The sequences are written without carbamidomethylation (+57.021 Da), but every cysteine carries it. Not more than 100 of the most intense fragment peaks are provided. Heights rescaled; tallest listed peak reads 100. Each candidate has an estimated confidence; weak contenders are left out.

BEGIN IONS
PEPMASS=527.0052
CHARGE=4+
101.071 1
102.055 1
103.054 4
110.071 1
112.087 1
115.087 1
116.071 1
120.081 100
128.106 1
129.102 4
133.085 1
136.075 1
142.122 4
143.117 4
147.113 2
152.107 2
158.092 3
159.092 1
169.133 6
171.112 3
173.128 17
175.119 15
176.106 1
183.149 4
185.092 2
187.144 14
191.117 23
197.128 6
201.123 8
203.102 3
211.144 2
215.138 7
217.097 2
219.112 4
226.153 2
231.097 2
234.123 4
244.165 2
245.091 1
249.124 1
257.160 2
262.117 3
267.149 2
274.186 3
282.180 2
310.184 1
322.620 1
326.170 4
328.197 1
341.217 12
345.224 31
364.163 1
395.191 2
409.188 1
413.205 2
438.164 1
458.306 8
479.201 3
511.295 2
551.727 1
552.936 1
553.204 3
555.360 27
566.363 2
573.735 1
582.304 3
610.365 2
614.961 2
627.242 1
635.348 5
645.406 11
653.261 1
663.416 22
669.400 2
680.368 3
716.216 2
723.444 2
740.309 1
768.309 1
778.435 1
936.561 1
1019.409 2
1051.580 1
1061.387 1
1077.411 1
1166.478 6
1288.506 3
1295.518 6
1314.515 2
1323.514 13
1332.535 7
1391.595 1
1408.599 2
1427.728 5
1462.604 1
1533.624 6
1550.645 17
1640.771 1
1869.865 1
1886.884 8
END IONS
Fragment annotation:
102.055 → imm E
112.087 → imm R-NH3
120.081 → imm F
143.117 → int(AV-CO)
158.092 → y1-NH3
171.112 → int(AV)
175.119 → y1
183.149 → int(PL-CO)
191.117 → a2
203.102 → int(TE-CO)
211.144 → int(PL)
219.112 → b2
231.097 → int(TE)
249.124 → int(FT)
257.160 → y2-NH3
274.186 → y2
282.180 → int(PLA)
328.197 → y3-NH3
345.224 → y3
458.306 → y4
555.360 → y5
669.400 → y6
1295.518 → a11
1323.514 → b11
1427.728 → y12
1533.624 → b13-NH3
1550.645 → b13
1869.865 → y16-NH3
1886.884 → y16
Best hit: AFTENDFALFEINPLAVR with a calcium ion in place of two protons (+37.947 Da); the site is not settled
Conf.: 0.90
Close rivals: none close

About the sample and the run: Digested with trypsin. Which instrument? Q Exactive. Multiply charged fragments may be listed at their singly charged m/z, since the data were charge-deconvoluted.